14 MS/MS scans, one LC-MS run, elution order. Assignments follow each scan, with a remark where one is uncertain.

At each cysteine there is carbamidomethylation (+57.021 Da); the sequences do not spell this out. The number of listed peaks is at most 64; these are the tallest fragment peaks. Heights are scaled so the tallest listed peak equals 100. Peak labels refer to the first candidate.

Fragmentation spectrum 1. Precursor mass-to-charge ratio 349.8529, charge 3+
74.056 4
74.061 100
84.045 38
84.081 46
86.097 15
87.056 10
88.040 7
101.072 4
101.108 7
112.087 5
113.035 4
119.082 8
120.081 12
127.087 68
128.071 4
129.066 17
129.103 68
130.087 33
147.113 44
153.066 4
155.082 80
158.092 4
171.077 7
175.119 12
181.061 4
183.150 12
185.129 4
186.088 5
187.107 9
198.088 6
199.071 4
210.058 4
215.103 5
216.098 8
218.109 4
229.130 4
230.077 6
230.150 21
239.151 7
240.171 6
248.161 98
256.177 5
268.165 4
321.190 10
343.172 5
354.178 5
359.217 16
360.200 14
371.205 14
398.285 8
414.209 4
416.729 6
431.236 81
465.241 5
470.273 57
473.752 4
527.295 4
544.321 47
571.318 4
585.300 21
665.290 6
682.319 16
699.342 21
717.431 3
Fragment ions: 74.061 is y1(2+) | 84.081 is imm(K-NH3) | 87.056 is imm(N) | 88.040 is imm(D) | 101.108 is imm(K) | 112.087 is imm(R-NH3) | 129.103 is y1-H2O | 130.087 is y1-NH3 | 147.113 is y1 | 198.088 is b2-H2O | 199.071 is b2-NH3 | 216.098 is b2 | 230.150 is y2-H2O | 248.161 is y2 | 359.217 is y6(2+) | 371.205 is internal DVR | 416.729 is y7(2+) | 465.241 is y8-NH3(2+) | 470.273 is internal DVRV | 473.752 is y8(2+) | 717.431 is y6
Top hit: TNDVRVDTK - secure, 99%
Mass error: +1.2 ppm
Source protein: Large ribosomal subunit protein eL31 (rpl-31, Q9U332)

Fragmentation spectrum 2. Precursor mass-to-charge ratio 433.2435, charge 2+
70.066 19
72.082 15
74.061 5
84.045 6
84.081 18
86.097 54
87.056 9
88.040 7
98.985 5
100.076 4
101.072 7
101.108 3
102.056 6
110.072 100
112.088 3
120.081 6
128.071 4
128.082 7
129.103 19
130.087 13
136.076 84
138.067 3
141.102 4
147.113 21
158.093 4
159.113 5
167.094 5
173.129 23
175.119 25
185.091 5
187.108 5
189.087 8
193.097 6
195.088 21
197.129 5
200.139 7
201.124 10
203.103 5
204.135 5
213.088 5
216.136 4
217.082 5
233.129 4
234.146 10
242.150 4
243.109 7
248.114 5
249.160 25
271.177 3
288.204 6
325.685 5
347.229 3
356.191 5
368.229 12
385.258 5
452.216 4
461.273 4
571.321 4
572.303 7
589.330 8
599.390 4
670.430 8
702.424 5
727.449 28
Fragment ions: 84.045 is imm(Q-NH3) | 84.081 is imm(K-NH3) | 86.097 is imm(L/I) | 87.056 is imm(N) | 101.072 is imm(Q) | 101.108 is imm(K) | 129.103 is y1-H2O | 130.087 is y1-NH3 | 136.076 is imm(Y) | 147.113 is y1 | 216.136 is y2-H2O | 234.146 is y2 | 249.160 is a2 | 347.229 is y3 | 356.191 is internal LQN | 461.273 is y4 | 571.321 is y5-H2O | 572.303 is y5-NH3 | 589.330 is y5
Top hit: YLQNISK - secure, 99%
Mass error: +2.2 ppm
Source protein: Putative syntaxin-5 (syx-5, Q20797)

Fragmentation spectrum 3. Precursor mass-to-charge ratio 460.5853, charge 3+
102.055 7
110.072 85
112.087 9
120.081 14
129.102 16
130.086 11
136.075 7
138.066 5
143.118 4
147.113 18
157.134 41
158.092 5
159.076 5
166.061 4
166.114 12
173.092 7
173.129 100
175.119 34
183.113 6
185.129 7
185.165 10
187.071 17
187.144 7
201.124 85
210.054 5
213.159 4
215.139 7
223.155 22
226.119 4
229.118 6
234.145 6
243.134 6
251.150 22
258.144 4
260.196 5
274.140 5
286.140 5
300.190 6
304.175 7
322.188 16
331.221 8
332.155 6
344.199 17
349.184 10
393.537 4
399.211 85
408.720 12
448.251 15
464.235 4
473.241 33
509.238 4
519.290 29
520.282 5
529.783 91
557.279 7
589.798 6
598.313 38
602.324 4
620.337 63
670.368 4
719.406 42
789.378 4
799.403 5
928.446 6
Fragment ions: 102.055 is imm(E) | 110.072 is imm(H) | 112.087 is imm(R-NH3) | 157.134 is a2 | 158.092 is y1-NH3 | 166.114 is y2(2+) | 175.119 is y1 | 185.129 is b2 | 304.175 is b3-H2O | 322.188 is b3 | 331.221 is y2 | 344.199 is y5(2+) | 399.211 is y9(3+) | 408.720 is y6(2+) | 464.235 is y7-H2O(2+) | 473.241 is y7(2+) | 509.238 is internal HLEE | 529.783 is y8(2+) | 557.279 is y4-NH3 | 589.798 is y9-NH3(2+) | 598.313 is y9(2+) | 670.368 is y5-NH3 | 799.403 is y6-NH3 | 928.446 is y7-NH3
Top hit: ALHLEELNERR - secure, 99%
Mass error: +1.7 ppm
Source protein: Eukaryotic translation initiation factor 3 subunit A (egl-45, P34339)

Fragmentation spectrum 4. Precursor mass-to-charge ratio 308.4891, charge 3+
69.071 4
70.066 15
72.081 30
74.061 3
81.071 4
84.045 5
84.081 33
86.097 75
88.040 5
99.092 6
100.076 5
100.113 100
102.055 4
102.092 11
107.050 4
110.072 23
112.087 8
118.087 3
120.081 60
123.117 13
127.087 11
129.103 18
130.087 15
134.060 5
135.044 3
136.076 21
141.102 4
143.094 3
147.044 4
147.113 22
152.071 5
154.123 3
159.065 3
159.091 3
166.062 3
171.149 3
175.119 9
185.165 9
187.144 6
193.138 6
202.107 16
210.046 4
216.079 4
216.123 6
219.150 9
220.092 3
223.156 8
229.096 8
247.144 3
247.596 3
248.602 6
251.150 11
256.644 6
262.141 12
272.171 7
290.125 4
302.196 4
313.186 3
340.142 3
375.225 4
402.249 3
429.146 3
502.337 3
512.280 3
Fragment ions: 72.081 is imm(V) | 74.061 is y1(2+) | 84.081 is imm(K-NH3) | 86.097 is imm(L/I) | 88.040 is imm(D) | 129.103 is y1-H2O | 130.087 is y1-NH3 | 147.113 is y1 | 262.141 is y2
Top hit: SIVTNM[+15.9949]DK - outside chance, 35%; none of these - favoured, 65%

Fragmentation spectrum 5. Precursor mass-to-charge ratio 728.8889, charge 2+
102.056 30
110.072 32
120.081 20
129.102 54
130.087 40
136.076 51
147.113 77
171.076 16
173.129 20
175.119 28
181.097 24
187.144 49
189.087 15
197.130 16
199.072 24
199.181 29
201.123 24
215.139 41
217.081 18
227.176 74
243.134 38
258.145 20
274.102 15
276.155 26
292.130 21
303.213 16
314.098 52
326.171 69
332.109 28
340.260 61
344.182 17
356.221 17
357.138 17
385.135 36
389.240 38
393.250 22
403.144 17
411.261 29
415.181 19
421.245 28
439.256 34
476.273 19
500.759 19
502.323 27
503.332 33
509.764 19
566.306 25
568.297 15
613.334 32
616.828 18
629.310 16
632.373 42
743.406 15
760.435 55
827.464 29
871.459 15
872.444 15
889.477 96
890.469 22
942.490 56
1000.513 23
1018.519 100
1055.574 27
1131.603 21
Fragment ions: 102.056 is imm(E) | 129.102 is y1-H2O | 130.087 is y1-NH3 | 147.113 is y1 | 197.130 is a2 | 303.213 is y2 | 326.171 is b3 | 344.182 is internal TLE | 411.261 is a4 | 421.245 is b4-H2O | 439.256 is b4 | 500.759 is y8-H2O(2+) | 503.332 is y4 | 509.764 is y8(2+) | 566.306 is y9(2+) | 568.297 is b5 | 616.828 is y10(2+) | 632.373 is y5 | 743.406 is y6-NH3 | 760.435 is y6 | 871.459 is y7-H2O | 872.444 is y7-NH3 | 889.477 is y7 | 1000.513 is y8-H2O | 1018.519 is y8 | 1131.603 is y9
Top hit: [-17.0265]-QLTLEEQESLRK - secure, 99%
Mass error: +4.3 ppm
Source protein: Large ribosomal subunit protein mL50 (mrpl-50, Q22623)
Probable second peptide in the scan: ESDALDTLHDTIK [z=2] - 217.081 is b2 | 332.109 is b3 | 403.144 is b4 | 476.273 is y4 | 613.334 is y5 | 827.464 is y7 | 942.490 is y8 | 1055.574 is y9

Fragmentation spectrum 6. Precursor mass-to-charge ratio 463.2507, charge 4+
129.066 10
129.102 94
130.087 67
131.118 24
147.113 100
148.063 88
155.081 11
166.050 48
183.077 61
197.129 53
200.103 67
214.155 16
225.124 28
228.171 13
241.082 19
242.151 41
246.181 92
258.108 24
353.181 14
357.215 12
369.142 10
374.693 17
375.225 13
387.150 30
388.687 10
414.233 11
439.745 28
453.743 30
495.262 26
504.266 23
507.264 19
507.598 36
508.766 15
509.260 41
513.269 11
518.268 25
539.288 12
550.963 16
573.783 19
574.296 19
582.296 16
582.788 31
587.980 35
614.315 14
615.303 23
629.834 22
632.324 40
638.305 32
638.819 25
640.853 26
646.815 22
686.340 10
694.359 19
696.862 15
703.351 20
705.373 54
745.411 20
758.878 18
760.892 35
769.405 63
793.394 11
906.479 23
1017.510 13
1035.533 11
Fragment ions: 129.102 is y1-H2O | 130.087 is y1-NH3 | 147.113 is y1 | 183.077 is b2-NH3 | 200.103 is b2 | 228.171 is y2-H2O | 246.181 is y2 | 357.215 is y3-H2O | 369.142 is internal QEE-H2O | 375.225 is y3 | 387.150 is internal QEE | 504.266 is y4 | 513.269 is y12(3+) | 550.963 is y13(3+) | 614.315 is y5-H2O | 615.303 is y5-NH3 | 632.324 is y5 | 640.853 is y10(2+) | 696.862 is y11-NH3(2+) | 705.373 is y11(2+) | 745.411 is y6 | 760.892 is y12-NH3(2+) | 769.405 is y12(2+)
Top hit: AQLQELREHIQEEVK - secure, 99%
Mass error: +2.3 ppm
Source protein: ATPase inhibitor mai-2, mitochondrial (mai-2, O44441)

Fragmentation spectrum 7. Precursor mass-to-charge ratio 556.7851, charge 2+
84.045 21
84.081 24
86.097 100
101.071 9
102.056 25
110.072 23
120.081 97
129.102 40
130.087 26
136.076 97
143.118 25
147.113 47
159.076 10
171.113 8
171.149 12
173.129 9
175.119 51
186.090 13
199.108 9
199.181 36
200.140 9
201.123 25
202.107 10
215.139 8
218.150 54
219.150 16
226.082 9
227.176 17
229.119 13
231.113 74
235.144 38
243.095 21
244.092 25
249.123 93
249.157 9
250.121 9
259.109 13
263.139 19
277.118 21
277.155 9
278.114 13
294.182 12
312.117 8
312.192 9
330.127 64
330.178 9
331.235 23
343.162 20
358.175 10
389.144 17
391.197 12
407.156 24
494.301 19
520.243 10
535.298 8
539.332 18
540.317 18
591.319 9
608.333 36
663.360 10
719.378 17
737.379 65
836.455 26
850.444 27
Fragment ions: 84.045 is imm(E-H2O) | 84.081 is imm(K-NH3) | 86.097 is imm(L/I) | 102.056 is a1 | 120.081 is imm(F) | 129.102 is y1-H2O | 130.087 is y1-NH3 | 136.076 is imm(Y) | 147.113 is y1 | 200.140 is y2-H2O | 201.123 is y2-NH3 | 218.150 is y2 | 226.082 is internal EN-H2O | 229.119 is internal VE | 244.092 is internal EN | 249.123 is a2 | 250.121 is internal NY-CO | 259.109 is b2-H2O | 277.118 is b2 | 277.155 is internal YL | 278.114 is internal NY | 331.235 is y3 | 343.162 is internal VEN | 358.175 is b3-H2O | 389.144 is internal ENY-H2O | 391.197 is internal NYL | 407.156 is internal ENY | 494.301 is y4 | 520.243 is internal ENYL | 591.319 is y5-NH3 | 608.333 is y5 | 719.378 is y6-H2O | 737.379 is y6 | 836.455 is y7
Top hit: EFVENYLAK - secure, 99%
Mass error: +0.6 ppm
Source protein: Protein tost-1 (tost-1, Q18490)

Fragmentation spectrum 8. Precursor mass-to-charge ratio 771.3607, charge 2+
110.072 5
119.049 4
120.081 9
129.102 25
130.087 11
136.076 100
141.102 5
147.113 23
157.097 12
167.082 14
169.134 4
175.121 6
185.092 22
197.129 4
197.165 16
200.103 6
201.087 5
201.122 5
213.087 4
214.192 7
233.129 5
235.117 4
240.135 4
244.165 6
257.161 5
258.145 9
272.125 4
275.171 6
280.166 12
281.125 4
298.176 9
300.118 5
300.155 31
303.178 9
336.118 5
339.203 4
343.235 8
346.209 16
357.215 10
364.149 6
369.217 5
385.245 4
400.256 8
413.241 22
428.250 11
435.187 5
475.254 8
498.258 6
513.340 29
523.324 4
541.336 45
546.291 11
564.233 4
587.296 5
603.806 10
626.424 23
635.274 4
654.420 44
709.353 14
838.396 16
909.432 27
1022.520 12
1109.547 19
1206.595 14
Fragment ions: 129.102 is y1-H2O | 130.087 is y1-NH3 | 136.076 is imm(Y) | 147.113 is y1 | 257.161 is y2-H2O | 258.145 is y2-NH3 | 272.125 is internal AEA | 275.171 is y2 | 280.166 is internal PSL-H2O | 298.176 is internal PSL | 336.118 is b3 | 346.209 is y3 | 364.149 is internal AEY | 435.187 is internal AEYA | 475.254 is y4 | 498.258 is internal PSLAE | 546.291 is y5 | 603.806 is y11(2+) | 709.353 is y6 | 838.396 is y7 | 909.432 is y8 | 1022.520 is y9 | 1109.547 is y10 | 1206.595 is y11
Top hit: GDYPSLAEYAEAQK - secure, 99%
Mass error: +1.5 ppm
Source protein: HIG1 domain-containing protein (CELE_Y54G9A.9, Q8I4C6)

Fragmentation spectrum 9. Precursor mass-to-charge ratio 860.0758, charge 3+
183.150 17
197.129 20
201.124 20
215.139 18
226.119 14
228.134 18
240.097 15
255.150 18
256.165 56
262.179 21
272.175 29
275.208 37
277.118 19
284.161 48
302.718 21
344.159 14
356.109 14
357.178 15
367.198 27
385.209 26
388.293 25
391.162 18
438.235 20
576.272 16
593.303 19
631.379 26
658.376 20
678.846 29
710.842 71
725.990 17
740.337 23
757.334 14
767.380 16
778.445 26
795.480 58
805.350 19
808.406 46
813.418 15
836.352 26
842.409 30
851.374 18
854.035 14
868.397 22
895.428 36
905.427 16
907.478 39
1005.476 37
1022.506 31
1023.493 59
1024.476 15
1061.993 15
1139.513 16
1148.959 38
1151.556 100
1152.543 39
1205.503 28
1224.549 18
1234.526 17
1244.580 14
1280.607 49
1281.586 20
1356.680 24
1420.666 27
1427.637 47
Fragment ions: 197.129 is internal IT-H2O | 215.139 is internal IT | 256.165 is a3 | 275.208 is y2 | 277.118 is internal FE | 284.161 is b3 | 344.159 is internal QSQ | 357.178 is internal NEI | 367.198 is b4-H2O | 385.209 is b4 | 388.293 is y3 | 391.162 is internal EFN | 438.235 is b5-H2O | 576.272 is b11(2+) | 593.303 is b6 | 631.379 is y5 | 778.445 is y6 | 808.406 is b8 | 836.352 is b15(2+) | 842.409 is y13(2+) | 895.428 is b9 | 907.478 is y7 | 1005.476 is b10-H2O | 1022.506 is y8 | 1023.493 is b10 | 1061.993 is y17(2+) | 1139.513 is y19-NH3(2+) | 1151.556 is b11 | 1224.549 is y21-NH3(2+) | 1280.607 is y10 | 1281.586 is b12-NH3 | 1427.637 is b13
Top hit: [+42.0106]-AGITAHSQSQQFEEDEFNEIKK - secure, 99%
Mass error: +2.8 ppm
Source protein: Cytochrome c oxidase assembly factor 5 (coa-5, Q9XW18)

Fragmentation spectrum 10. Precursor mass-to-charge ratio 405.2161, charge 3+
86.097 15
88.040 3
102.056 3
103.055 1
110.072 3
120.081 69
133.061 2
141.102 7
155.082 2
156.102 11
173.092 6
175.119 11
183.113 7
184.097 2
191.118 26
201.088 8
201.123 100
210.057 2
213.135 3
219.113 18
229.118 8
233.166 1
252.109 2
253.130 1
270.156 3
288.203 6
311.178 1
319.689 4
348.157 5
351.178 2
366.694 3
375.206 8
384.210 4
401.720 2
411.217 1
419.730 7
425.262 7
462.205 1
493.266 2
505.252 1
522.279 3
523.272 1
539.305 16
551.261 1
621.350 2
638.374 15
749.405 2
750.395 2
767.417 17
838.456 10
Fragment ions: 86.097 is imm(L/I) | 88.040 is a1 | 102.056 is imm(E) | 110.072 is imm(H) | 120.081 is imm(F) | 173.092 is internal AE-CO | 175.119 is y1 | 191.118 is internal FA-CO | 201.088 is internal AE | 201.123 is a2 | 213.135 is y3(2+) | 219.113 is internal FA | 229.118 is b2 | 252.109 is internal NH | 270.156 is y4(2+) | 288.203 is y2 | 311.178 is y5-NH3(2+) | 319.689 is y5(2+) | 348.157 is internal FAE | 351.178 is internal VNH | 375.206 is y6-H2O(2+) | 384.210 is y6(2+) | 411.217 is y7-NH3(2+) | 419.730 is y7(2+) | 425.262 is y3 | 493.266 is y8(2+) | 522.279 is y4-NH3 | 539.305 is y4 | 621.350 is y5-NH3 | 638.374 is y5 | 749.405 is y6-H2O | 750.395 is y6-NH3 | 767.417 is y6 | 838.456 is y7
Top hit: DIFAEVNHIR - secure, 99%
Mass error: +1.1 ppm

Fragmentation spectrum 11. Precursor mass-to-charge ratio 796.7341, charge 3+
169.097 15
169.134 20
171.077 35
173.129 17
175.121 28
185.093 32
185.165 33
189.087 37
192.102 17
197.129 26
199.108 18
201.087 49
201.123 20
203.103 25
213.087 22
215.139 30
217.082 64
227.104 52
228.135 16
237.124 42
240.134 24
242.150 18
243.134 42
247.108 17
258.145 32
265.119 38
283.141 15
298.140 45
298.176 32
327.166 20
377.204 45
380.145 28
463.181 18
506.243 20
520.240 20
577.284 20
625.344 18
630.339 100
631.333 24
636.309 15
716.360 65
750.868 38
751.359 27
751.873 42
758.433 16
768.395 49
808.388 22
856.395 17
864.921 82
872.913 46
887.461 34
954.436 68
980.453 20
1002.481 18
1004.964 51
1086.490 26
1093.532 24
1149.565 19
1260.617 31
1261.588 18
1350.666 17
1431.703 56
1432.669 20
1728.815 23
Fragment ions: 175.121 is y1 | 185.093 is b2-H2O | 203.103 is b2 | 240.134 is internal APA | 258.145 is internal ASV | 283.141 is internal PAN | 298.140 is internal PEA | 298.176 is b3-H2O | 520.240 is internal FDEK | 630.339 is y5 | 716.360 is y12(2+) | 751.873 is y13(2+) | 758.433 is y6 | 856.395 is y15-NH3(2+) | 864.921 is y15(2+) | 887.461 is y7 | 1002.481 is y8 | 1093.532 is y20(2+) | 1149.565 is y9 | 1431.703 is y12 | 1728.815 is y15
Top hit: TTISASVPEAPANFDEKPPFNR - probable, 90%
Mass error: +2.0 ppm
Source protein: Cleavage and polyadenylation specificity factor subunit 5 (cfim-1, Q93716)
Probable second peptide in the scan: TDYTYEDFFGSRETVAETEK [z=3] - 217.082 is b2 | 377.204 is y3 | 380.145 is b3 | 506.243 is y4 | 577.284 is y5

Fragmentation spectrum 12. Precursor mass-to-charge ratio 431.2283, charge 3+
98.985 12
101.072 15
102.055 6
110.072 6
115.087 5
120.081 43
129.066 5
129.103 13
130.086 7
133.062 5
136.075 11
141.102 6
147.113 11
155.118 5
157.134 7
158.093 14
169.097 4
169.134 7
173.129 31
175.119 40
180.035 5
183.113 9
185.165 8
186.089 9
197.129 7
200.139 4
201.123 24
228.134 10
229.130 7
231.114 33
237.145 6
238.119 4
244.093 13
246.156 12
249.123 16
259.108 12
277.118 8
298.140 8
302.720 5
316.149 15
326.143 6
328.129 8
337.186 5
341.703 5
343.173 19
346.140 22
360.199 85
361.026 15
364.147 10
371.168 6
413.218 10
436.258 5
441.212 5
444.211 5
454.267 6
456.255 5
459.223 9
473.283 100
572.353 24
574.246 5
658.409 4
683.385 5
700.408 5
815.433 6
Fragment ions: 101.072 is imm(Q) | 102.055 is a1 | 120.081 is imm(F) | 158.093 is y1-NH3 | 173.129 is internal SL-CO | 175.119 is y1 | 183.113 is internal SL-H2O | 186.089 is internal NA | 200.139 is internal QV-CO | 201.123 is internal SL | 228.134 is internal QV | 229.130 is y2-NH3 | 237.145 is y4(2+) | 244.093 is internal DQ | 246.156 is y2 | 249.123 is a2 | 259.108 is b2-H2O | 277.118 is b2 | 298.140 is internal SLD-H2O | 316.149 is internal SLD | 343.173 is y3-NH3 | 346.140 is b3-H2O | 360.199 is y3 | 364.147 is b3 | 444.211 is internal SLDQ | 456.255 is y4-NH3 | 459.223 is b4-H2O | 473.283 is y4 | 572.353 is y5 | 574.246 is b5-H2O | 683.385 is y6-NH3 | 700.408 is y6 | 815.433 is y7
Top hit: EFSLDQVINAR - secure, 99%
Mass error: +4.8 ppm
Source protein: Non-specific lipid-transfer protein-like 2 (daf-22, G5EDP2)

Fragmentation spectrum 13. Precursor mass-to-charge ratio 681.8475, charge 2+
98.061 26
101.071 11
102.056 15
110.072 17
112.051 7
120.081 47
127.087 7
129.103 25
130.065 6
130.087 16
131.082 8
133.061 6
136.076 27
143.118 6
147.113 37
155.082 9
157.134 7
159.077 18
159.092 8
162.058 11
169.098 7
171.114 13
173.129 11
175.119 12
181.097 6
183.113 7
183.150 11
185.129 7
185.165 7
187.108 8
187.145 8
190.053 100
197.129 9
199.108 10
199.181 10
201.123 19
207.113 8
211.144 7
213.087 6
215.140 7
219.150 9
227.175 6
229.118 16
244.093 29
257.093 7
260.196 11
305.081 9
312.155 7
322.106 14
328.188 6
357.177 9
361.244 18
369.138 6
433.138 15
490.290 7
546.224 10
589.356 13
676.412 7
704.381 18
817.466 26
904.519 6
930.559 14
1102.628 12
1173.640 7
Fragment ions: 101.071 is imm(Q) | 102.056 is imm(E) | 129.103 is y1-H2O | 130.087 is y1-NH3 | 147.113 is y1 | 162.058 is a1 | 190.053 is b1 | 260.196 is y2 | 305.081 is b2 | 328.188 is internal LDV | 357.177 is internal DQL | 361.244 is y3 | 369.138 is b3-CH4SO | 433.138 is b3 | 490.290 is y4 | 546.224 is b4 | 589.356 is y5 | 704.381 is y6 | 817.466 is y7 | 930.559 is y8 | 1173.640 is y10
Top hit: [+42.0106]-M[+15.9949]DQLLDVETLK - secure, 99%
Mass error: +4.1 ppm
Source protein: Mitochondrial import inner membrane translocase subunit tim-13 (tin-13, O45319)

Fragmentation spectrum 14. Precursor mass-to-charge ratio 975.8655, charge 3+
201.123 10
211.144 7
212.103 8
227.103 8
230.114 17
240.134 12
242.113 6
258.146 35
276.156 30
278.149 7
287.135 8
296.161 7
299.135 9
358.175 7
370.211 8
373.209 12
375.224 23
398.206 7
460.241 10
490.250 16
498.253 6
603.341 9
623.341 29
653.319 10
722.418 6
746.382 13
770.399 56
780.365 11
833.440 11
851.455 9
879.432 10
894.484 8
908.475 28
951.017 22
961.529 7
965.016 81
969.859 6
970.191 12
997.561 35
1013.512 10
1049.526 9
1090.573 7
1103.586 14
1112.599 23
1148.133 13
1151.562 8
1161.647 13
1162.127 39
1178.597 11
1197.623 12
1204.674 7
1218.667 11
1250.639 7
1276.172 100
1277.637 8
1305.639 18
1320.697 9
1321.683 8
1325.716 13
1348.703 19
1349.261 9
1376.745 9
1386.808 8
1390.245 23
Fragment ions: 201.123 is internal TV | 211.144 is internal IP | 212.103 is b2-H2O | 230.114 is b2 | 258.146 is y2-H2O | 276.156 is y2 | 278.149 is internal PPT-H2O | 287.135 is b3 | 296.161 is internal PPT | 358.175 is b4 | 375.224 is y3 | 490.250 is y4 | 603.341 is y5 | 623.341 is internal PPTVLD | 722.418 is b8-H2O | 770.399 is b15(2+) | 908.475 is b17(2+) | 965.016 is b18(2+) | 969.859 is parent-H2O(3+) | 970.191 is parent-NH3(3+) | 997.561 is y9 | 1103.586 is b21-H2O(2+) | 1112.599 is b21(2+) | 1162.127 is b22(2+) | 1197.623 is b12 | 1218.667 is b23(2+) | 1276.172 is b24(2+) | 1325.716 is b25(2+) | 1386.808 is y12 | 1390.245 is b26(2+)
Top hit: TQGAVLIGGERDRADLYIPPTVLDVEK - secure, 99%
Mass error: +4.8 ppm
Source protein: Aldehyde dehydrogenase (alh-4, A0A486WWU7)

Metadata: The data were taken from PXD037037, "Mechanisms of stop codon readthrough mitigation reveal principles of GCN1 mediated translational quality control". Species in the dataset: Caenorhabditis elegans and Homo sapiens. The digestion used trypsin. These are HCD spectra acquired on Q Exactive HF.